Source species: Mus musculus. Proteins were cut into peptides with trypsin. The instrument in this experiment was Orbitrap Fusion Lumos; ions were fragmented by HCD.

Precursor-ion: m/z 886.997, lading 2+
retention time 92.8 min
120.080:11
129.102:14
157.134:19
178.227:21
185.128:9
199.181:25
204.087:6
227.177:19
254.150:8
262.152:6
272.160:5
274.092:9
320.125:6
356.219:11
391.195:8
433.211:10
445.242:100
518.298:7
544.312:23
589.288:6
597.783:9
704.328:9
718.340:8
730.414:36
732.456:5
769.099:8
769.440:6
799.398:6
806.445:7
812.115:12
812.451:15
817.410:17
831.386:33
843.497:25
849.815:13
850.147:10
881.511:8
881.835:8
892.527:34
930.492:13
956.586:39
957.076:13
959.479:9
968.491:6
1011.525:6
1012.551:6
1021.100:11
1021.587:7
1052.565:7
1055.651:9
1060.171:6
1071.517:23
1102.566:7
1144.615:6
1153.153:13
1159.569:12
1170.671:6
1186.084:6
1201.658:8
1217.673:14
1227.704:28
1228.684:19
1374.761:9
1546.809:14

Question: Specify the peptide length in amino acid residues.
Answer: Residue count: 18.

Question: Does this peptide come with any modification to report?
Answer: No.

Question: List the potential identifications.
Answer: ILDGFGDVLISVVPGSGK (99%)

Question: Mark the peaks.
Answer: 445.242: y5 | 544.312: y6 | 730.414: y8 | 843.497: y9 | 956.586: y10 | 1055.651: y11 | 1170.671: y12 | 1227.704: y13 | 1374.761: y14 | 1546.809: y16 | 227.177: b2 | 718.340: b7 | 817.410: b8 | 930.492: b9 | 129.102: y1-H2O | 799.398: b8-H2O | 199.181: a2 | 254.150: int VPG | 320.125: int DGF | 433.211: int LDGF | 120.080: imm F